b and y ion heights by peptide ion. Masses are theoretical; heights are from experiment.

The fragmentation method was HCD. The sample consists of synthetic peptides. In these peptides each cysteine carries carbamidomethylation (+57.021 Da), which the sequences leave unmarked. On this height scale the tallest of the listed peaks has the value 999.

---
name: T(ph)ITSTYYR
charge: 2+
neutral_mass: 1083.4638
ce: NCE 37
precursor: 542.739
mass_to_charge: [903.457, 790.373, 689.325, 602.293, 501.246, 338.182, 295.105, 175.119]
y: [50, 500, 390, 999, 549, 240, 20, 320]
assignment: ["y(7)", "y(6)", "y(5)", "y(4)", "y(3)", "y(2)", "b(2)", "y(1)"]

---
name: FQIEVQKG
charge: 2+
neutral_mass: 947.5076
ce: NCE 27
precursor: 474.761
mass_to_charge: [801.446, 745.388, 673.388, 617.329, 560.304, 518.261, 431.261, 401.227, 389.218, 337.198, 332.193, 276.134, 204.134]
y: [100, 30, 999, 30, 340, 50, 140, 40, 70, 20, 100, 739, 180]
assignment: ["y(7)", "b(6)", "y(6)", "b(5)", "y(5)", "b(4)", "y(4)", "y(7)(2+)", "b(3)", "y(6)(2+)", "y(3)", "b(2)", "y(2)"]

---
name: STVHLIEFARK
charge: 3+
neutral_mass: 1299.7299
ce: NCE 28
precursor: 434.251
mass_to_charge: [1013.589, 876.530, 780.425, 763.446, 651.382, 650.362, 607.356, 577.819, 556.832, 538.298, 521.319, 507.298, 499.769, 438.769, 425.214, 390.716, 382.227, 374.251, 326.195, 325.685, 303.214, 269.653, 261.163, 189.087, 187.629, 147.113]
y: [30, 450, 110, 400, 350, 749, 300, 20, 759, 380, 639, 999, 20, 100, 240, 20, 40, 300, 20, 40, 20, 30, 290, 270, 10, 70]
assignment: ["y(8)", "y(7)", "b(7)", "y(6)", "b(6)", "y(5)", "y(10)(2+)", "b(10)(2+)", "y(9)(2+)", "b(5)", "y(4)", "y(8)(2+)", "b(9)(2+)", "y(7)(2+)", "b(4)", "b(7)(2+)", "y(6)(2+)", "y(3)", "b(6)(2+)", "y(5)(2+)", "y(2)", "b(5)(2+)", "y(4)(2+)", "b(2)", "y(3)(2+)", "y(1)"]

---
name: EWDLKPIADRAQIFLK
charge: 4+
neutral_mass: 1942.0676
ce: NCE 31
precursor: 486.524
mass_to_charge: [1061.610, 768.912, 700.425, 636.377, 605.349, 587.851, 543.323, 531.309, 504.980, 495.790, 467.286, 438.277, 424.587, 407.265, 260.197, 147.113]
y: [20, 20, 90, 999, 20, 120, 180, 330, 20, 60, 120, 40, 130, 50, 110, 160]
assignment: ["y(9)", "b(13)(2+)", "y(12)(2+)", "y(11)(2+)", "y(15)(3+)", "y(10)(2+)", "y(14)(3+)", "y(9)(2+)", "y(13)(3+)", "y(8)(2+)", "y(12)(3+)", "y(7)(2+)", "y(11)(3+)", "y(3)", "y(2)", "y(1)"]

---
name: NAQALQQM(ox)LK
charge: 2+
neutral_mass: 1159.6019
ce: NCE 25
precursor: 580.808
mass_to_charge: [1014.504, 975.529, 901.420, 847.471, 776.433, 754.384, 663.349, 626.326, 535.291, 523.787, 498.267, 488.268, 407.232, 388.720, 385.183, 332.178, 314.146, 260.197, 186.087, 147.113]
y: [50, 400, 30, 999, 649, 10, 470, 40, 250, 150, 140, 470, 110, 30, 370, 20, 440, 80, 270, 100]
assignment: ["b(9)", "y(8)", "b(8)", "y(7)", "y(6)", "b(7)", "y(5)", "b(6)", "y(4)", "y(9)(2+)", "b(5)", "y(8)(2+)", "y(3)", "y(6)(2+)", "b(4)", "y(5)(2+)", "b(3)", "y(2)", "b(2)", "y(1)"]

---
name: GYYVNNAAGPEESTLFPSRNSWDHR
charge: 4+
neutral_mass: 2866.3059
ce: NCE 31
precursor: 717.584
mass_to_charge: [1136.031, 1079.009, 1043.490, 1027.484, 1007.972, 979.461, 970.460, 937.435, 930.935, 910.405, 866.414, 853.384, 801.892, 782.347, 758.376, 711.310, 707.852, 700.316, 695.996, 672.317, 653.310, 651.310, 597.267, 577.776, 529.250, 483.224, 427.205, 385.520, 384.155, 312.178, 221.092, 175.119]
y: [20, 50, 160, 10, 240, 140, 30, 20, 90, 20, 210, 20, 280, 20, 160, 50, 200, 30, 10, 50, 120, 280, 20, 280, 10, 40, 20, 10, 230, 999, 90, 160]
assignment: ["y(20)(2+)", "y(19)(2+)", "y(18)(2+)", "b(19)(2+)", "y(17)(2+)", "y(16)(2+)", "y(7)", "y(24)(3+)", "y(15)(2+)", "b(9)", "y(14)(2+)", "b(8)", "y(13)(2+)", "b(7)", "y(12)(2+)", "b(6)", "y(11)(2+)", "y(5)", "y(18)(3+)", "y(17)(3+)", "y(16)(3+)", "y(10)(2+)", "b(5)", "y(9)(2+)", "y(8)(2+)", "b(4)", "y(3)", "y(9)(3+)", "b(3)", "y(2)", "b(2)", "y(1)"]

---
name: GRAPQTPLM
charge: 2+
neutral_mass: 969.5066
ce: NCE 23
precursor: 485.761
mass_to_charge: [821.463, 757.391, 686.354, 611.326, 510.278, 461.243, 411.235, 360.195, 354.693, 306.167, 285.167, 263.142, 214.130, 150.058]
y: [519, 30, 20, 999, 170, 130, 500, 699, 390, 30, 30, 30, 30, 340]
assignment: ["b(8)", "y(7)", "y(6)", "b(6)", "b(5)", "y(4)", "b(8)(2+)", "y(3)", "b(7)(2+)", "b(6)(2+)", "b(3)", "y(2)", "b(2)", "y(1)"]